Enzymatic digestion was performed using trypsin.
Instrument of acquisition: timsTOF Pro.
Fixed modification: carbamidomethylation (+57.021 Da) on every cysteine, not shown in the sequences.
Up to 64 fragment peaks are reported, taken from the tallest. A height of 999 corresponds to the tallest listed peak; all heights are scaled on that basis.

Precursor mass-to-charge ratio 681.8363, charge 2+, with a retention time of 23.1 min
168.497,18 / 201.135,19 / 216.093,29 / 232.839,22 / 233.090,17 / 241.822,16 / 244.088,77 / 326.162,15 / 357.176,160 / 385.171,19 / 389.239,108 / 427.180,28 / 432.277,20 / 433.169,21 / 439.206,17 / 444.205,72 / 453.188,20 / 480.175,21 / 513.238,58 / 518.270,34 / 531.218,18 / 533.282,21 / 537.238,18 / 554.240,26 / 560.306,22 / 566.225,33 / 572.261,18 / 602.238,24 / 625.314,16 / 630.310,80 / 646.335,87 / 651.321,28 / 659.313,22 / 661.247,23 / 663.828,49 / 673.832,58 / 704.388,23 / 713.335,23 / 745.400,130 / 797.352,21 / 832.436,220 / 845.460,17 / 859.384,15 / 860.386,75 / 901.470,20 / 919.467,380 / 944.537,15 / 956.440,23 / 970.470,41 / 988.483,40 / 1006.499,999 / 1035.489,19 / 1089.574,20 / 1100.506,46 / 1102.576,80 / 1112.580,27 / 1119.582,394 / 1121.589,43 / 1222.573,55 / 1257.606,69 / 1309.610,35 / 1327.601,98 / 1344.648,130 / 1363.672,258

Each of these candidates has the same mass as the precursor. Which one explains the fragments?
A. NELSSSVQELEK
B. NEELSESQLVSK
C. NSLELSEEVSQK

The answer is A. Matched b and y ions stand at 10 for A, 3 for B and 2 for C.

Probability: 0.99
Ion assignments: [(389.24, "y3"), (518.27, "y4"), (646.34, "y5"), (745.40, "y6"), (832.44, "y7"), (919.47, "y8"), (1006.50, "y9"), (1119.58, "y10"), (244.09, "b2"), (357.18, "b3"), (444.21, "b4"), (901.47, "y8-H2O"), (988.48, "y9-H2O"), (427.18, "b4-NH3"), (956.44, "b9-H2O"), (216.09, "a2")]